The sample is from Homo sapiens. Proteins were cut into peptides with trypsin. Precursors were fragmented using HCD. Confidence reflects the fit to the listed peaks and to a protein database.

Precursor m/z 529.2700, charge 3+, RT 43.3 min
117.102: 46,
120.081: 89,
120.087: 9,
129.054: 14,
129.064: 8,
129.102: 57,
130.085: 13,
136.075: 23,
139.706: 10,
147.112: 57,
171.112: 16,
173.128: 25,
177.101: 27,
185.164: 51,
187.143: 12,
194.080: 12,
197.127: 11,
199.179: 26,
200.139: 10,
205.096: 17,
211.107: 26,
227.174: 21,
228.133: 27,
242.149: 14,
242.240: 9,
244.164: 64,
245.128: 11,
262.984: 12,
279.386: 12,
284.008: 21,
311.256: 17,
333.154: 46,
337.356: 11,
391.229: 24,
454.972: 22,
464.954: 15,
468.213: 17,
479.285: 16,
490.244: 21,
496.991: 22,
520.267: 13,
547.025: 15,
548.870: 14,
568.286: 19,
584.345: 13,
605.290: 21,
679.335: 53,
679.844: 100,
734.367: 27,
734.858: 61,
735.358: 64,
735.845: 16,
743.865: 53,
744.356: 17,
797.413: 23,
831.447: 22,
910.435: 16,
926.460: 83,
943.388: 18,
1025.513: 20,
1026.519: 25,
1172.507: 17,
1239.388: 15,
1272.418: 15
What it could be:
- VQGFQVEYKDFPK with an M+1 precursor | strong
Modifications: none
Calculated monoisotopic mass: 1583.7984 Da
From protein: Double-stranded RNA-binding protein Staufen homolog 1 (STAU1, O95793)
Protein's organism: Homo sapiens
Precursor neutral mass: 1584.788 Da (M+1 peak)
Fragment assignments: 120.081 F immonium; 129.102 y1-H2O; 130.085 y1-NH3; 136.075 Y immonium; 147.112 y1; 200.139 a2; 211.107 b2-NH3; 228.133 b2; 244.164 y2; 333.154 internal QGF; 391.229 y3; 568.286 y9-H2O^2; 679.335 y11^2; 734.367 y12-H2O^2; 734.858 y12-NH3^2; 735.358 y12-NH3^2 M+1; 797.413 y6; 926.460 y7; 1025.513 y8; 1026.519 y8 M+1